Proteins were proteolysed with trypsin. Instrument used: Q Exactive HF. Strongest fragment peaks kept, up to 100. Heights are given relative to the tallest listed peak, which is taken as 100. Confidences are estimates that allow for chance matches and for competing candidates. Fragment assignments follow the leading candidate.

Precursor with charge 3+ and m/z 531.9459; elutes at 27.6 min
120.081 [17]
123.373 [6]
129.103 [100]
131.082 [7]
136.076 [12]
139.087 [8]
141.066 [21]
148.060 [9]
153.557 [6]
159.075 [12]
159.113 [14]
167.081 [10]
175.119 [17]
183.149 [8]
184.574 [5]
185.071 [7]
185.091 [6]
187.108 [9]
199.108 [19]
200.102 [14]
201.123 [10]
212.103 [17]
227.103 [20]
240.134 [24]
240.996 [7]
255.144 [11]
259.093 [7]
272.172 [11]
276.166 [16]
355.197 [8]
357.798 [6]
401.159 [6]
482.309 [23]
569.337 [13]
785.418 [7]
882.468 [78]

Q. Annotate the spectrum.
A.
| m/z | ion |
|---|---|
| 175.119 | y1 |
| 272.172 | y2 |
| 482.309 | y4 |
| 569.337 | y5 |
| 785.418 | y7 |
| 882.468 | y8 |
| 159.075 | b2 |
| 255.144 | y2-NH3 |
| 276.166 | y5-H2O++ |
| 141.066 | b2-H2O |
| 212.103 | b3-H2O |
| 131.082 | a2 |
| 167.081 | internal PS-H2O |
| 185.091 | internal PS |
| 199.108 | internal PE-CO |
| 200.102 | internal AQ |
| 227.103 | internal PE |
| 355.197 | internal PEK |

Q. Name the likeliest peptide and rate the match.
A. GTAQPEKPSESPLPR - confident

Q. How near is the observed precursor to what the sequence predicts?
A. The expected m/z is 531.9459, making the error 0.0 ppm.